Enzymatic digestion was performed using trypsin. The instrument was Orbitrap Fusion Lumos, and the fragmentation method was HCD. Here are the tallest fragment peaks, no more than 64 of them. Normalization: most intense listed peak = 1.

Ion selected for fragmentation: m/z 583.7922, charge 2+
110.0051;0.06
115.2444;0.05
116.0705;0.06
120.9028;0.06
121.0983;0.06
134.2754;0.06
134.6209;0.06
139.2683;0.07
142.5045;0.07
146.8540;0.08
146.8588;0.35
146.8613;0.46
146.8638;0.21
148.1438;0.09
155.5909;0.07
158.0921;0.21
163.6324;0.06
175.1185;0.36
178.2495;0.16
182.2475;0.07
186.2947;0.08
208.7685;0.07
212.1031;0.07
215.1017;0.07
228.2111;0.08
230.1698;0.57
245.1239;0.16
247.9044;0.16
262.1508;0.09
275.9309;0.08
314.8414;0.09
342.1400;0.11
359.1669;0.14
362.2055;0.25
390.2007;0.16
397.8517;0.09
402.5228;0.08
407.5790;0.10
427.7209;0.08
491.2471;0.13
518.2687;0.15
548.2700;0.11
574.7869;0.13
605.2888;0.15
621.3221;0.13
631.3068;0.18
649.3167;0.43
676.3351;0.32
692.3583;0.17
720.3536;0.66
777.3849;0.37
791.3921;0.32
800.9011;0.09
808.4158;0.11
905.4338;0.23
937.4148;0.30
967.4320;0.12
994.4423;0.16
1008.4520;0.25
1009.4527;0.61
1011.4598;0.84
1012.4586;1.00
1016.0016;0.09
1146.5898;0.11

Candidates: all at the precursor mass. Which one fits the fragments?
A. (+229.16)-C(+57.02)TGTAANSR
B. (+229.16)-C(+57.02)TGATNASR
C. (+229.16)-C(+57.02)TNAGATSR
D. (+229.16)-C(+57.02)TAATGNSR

Choose A, (+229.16)-C(+57.02)TGTAANSR.

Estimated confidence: near certain
Fragment annotation: y1-NH3 at 158.0921, y1 at 175.1185, whole tag at 230.1698, y2-NH3 at 245.1239, y2 at 262.1508, y3-NH3 at 359.1669, a1 at 362.2055, b1 at 390.2007, b2 at 491.2471, y5 at 518.2687, b3 at 548.2700, precursor-H2O++ at 574.7869, a4 at 621.3221, b4-H2O at 631.3068, b4 at 649.3167, y7 at 676.3351, a5 at 692.3583, b5 at 720.3536, y8 at 777.3849, b6 at 791.3921, b7 at 905.4338